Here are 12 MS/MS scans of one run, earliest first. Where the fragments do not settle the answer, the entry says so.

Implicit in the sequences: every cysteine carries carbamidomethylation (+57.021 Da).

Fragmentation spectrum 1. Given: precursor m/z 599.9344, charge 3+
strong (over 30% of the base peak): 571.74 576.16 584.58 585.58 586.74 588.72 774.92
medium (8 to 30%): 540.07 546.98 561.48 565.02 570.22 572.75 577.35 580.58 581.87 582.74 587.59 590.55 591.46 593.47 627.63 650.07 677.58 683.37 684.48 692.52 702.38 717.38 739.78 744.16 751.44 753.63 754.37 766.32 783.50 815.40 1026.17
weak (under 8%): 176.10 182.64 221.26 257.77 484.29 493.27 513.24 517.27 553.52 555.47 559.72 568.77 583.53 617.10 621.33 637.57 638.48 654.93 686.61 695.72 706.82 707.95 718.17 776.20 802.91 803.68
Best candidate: no confident match

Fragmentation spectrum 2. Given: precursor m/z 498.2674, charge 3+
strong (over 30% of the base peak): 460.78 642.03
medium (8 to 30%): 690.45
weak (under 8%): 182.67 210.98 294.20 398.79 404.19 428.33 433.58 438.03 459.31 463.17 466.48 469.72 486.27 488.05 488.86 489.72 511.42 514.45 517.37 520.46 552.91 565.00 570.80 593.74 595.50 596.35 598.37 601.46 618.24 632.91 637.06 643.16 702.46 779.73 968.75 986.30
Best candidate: IPPAQQQESGGRKP
Reliability: 90%
Lower-ranked matches: none
Cleavages seen: 3 of 13
Interpreted peaks:
428.33  y12³⁺
460.78  y13³⁺
593.74  y11²⁺
642.03  y12²⁺
690.45  y13²⁺

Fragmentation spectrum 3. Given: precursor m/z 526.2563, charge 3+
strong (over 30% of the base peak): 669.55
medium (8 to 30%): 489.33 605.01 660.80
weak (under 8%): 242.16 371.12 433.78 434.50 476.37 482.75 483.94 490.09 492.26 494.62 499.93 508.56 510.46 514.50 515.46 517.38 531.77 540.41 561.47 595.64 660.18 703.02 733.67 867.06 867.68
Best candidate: not identified

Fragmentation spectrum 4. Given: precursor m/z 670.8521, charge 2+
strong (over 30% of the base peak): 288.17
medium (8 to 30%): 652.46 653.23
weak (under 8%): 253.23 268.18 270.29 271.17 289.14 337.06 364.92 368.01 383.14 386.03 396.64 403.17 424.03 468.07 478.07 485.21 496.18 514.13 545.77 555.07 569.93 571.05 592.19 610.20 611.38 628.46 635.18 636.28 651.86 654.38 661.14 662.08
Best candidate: no confident match

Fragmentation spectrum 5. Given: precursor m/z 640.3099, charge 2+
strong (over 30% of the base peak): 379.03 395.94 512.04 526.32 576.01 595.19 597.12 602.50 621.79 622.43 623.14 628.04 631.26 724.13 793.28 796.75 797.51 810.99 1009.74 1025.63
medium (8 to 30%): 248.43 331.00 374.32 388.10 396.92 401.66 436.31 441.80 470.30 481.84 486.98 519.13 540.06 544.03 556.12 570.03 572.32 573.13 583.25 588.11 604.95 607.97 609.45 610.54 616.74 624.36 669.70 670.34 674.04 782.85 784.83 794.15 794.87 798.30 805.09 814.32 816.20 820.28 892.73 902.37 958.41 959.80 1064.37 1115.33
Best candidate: INCVGDVAEFR
Reliability: 50%
Lower-ranked matches: none
Interpreted peaks:
388.10  b3
470.30  b4-NH3
631.26  precursor-H2O²⁺
793.28  y7
794.15  y7 13C
958.41  b9

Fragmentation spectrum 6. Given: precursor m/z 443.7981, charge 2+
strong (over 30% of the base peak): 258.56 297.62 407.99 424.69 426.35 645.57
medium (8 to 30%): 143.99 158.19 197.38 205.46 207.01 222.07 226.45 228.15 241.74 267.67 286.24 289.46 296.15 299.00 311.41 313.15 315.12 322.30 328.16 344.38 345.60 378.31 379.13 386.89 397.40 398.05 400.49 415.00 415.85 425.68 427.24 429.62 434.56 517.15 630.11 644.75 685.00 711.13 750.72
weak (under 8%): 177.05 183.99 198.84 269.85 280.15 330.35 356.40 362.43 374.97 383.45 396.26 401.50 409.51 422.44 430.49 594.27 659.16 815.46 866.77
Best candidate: no reliable match

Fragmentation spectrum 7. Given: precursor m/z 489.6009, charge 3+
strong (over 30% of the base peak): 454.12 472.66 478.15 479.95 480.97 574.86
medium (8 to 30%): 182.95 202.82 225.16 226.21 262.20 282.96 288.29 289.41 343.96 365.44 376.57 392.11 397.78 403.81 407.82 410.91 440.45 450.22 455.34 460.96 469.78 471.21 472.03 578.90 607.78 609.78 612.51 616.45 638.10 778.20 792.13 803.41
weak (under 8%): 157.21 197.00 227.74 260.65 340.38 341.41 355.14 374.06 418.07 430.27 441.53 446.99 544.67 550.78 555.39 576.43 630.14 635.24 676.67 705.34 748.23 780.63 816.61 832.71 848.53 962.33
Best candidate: no confident match

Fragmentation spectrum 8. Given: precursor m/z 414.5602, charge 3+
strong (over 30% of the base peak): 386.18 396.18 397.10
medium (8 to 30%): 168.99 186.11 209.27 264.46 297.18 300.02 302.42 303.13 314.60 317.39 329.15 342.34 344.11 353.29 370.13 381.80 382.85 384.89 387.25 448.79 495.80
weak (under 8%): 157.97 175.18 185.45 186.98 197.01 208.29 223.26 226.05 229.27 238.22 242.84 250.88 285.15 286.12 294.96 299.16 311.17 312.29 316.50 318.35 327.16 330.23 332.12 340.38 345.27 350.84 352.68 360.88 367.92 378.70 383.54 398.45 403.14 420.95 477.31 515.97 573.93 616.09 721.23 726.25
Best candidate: not identified

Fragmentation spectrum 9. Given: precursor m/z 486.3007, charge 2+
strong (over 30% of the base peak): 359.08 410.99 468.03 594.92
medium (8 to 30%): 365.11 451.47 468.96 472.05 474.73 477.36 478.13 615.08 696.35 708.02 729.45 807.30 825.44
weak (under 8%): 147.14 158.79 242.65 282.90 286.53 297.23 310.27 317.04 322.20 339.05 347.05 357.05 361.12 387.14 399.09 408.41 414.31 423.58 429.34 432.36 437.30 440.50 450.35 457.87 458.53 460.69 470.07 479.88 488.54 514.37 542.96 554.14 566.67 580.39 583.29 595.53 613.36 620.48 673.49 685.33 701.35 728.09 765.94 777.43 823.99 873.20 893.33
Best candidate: ELWAIIVK
Reliability: 60%
Lower-ranked matches: none
Interpreted peaks:
147.14  y1
158.79  imm(W)
359.08  y3
365.11  y6²⁺
410.99  b3-H2O
472.05  y4
477.36  precursor-H2O²⁺
613.36  b5
729.45  y6
807.30  b7-H2O
825.44  b7 or y7-NH3

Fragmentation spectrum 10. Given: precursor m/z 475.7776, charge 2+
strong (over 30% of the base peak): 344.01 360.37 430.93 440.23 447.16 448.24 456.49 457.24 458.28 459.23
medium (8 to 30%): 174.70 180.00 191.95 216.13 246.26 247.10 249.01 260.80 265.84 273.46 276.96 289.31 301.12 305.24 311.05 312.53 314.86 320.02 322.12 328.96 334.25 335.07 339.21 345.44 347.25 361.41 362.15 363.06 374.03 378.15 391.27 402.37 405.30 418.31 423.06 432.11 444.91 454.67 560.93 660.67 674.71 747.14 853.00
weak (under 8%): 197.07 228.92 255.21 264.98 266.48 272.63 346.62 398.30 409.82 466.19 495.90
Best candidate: unidentified

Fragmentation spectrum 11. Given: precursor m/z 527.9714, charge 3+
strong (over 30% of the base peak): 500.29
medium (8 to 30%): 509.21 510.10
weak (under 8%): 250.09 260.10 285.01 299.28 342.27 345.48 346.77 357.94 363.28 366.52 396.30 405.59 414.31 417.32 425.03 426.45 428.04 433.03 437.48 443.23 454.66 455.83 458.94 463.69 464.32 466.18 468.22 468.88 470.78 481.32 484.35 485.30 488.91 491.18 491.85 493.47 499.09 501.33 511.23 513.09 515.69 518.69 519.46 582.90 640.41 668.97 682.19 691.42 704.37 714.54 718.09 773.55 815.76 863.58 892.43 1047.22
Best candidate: unidentified

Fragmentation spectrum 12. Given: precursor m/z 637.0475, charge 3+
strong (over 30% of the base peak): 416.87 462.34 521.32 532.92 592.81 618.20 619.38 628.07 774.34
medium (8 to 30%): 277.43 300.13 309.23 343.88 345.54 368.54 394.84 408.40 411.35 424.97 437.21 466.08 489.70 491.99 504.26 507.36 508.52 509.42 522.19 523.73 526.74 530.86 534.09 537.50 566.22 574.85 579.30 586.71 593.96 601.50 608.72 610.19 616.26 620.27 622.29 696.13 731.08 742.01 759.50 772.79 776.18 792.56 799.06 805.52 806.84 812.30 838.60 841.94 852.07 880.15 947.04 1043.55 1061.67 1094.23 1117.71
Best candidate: IINLKPPVSVSELAGMLK
Reliability: 25%
Lower-ranked matches: none
Interpreted peaks:
424.97  y8²⁺
574.85  b11²⁺
696.13  b13²⁺
759.50  b7-NH3
841.94  y16²⁺
1061.67  b10

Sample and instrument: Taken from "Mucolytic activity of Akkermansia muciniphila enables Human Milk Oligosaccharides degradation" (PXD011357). The sample analysed here came from Akkermansia muciniphila ATCC BAA-835. Cell pellets lysed in SDS/DTT buffer by sonication; 40 µg protein run on a Bis-Tris gel, each lane cut into 3 slices, in-gel trypsin digestion; nLC-MS/MS on LTQ-Orbitrap XL, MaxQuant label-free quantification. Conditions of this sample: strain: Muc T (ATCC BAA-835); material: cells; genotype: wild type; medium: basal medium with 0.5% purified mucin; time: 15 h. Digestion protease: trypsin. Precursor fragmentation: CID. Fragment tolerance: 0.5 m/z.